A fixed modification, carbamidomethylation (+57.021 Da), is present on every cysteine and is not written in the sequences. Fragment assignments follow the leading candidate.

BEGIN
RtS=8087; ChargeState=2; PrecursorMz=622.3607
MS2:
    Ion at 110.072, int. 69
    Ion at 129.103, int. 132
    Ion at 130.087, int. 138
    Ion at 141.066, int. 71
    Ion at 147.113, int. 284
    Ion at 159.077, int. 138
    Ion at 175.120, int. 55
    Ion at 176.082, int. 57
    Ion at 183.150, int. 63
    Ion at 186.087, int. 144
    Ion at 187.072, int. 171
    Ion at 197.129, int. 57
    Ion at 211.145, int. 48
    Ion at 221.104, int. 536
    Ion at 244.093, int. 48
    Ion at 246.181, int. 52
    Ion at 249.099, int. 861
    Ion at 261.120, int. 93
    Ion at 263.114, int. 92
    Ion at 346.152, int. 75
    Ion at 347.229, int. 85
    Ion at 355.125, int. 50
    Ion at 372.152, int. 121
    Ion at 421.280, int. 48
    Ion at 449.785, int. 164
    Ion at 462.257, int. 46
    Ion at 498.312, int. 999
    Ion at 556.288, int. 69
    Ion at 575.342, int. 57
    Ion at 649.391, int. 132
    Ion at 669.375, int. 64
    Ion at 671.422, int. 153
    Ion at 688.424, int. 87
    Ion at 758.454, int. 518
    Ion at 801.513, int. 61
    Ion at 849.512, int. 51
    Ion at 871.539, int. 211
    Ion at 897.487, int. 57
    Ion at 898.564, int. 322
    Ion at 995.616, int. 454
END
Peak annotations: 498.312 is y9²⁺; 249.099 is b2; 221.104 is a2; 995.616 is y9; 898.564 is y8; 147.113 is y1; 449.785 is y8²⁺; 130.087 is y1-NH3; 649.391 is internal PPLLLD; 129.103 is y1-H2O; 688.424 is y6; 347.229 is y3; 346.152 is b3; 556.288 is b5; 110.072 is H immonium; 669.375 is b6; 183.150 is internal PL-CO; 801.513 is y7; 575.342 is y5; 897.487 is b8; 246.181 is y2; 211.145 is internal PL; 421.280 is internal PPLL; 462.257 is y4
Rank 1: (-17.03)-QHPPLLLDTVK, almost certain, 99%
PTMs: cyclisation to pyroglutamate on the N-terminus; Chemical formula: C58H94N14O16; Precursor error: +7.7 ppm; Matched intensity: 71%; Bonds covered: 9 of 10; Protein match: Peroxisomal membrane protein 11A (PEX11A, O75192); Protein positions: 190-200; Protein's organism: Homo sapiens

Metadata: Species: Homo sapiens. Sample conditions: method: Q Exactive, LC-MS/MS. For digestion, trypsin was used. Note that fragmentation was by HCD.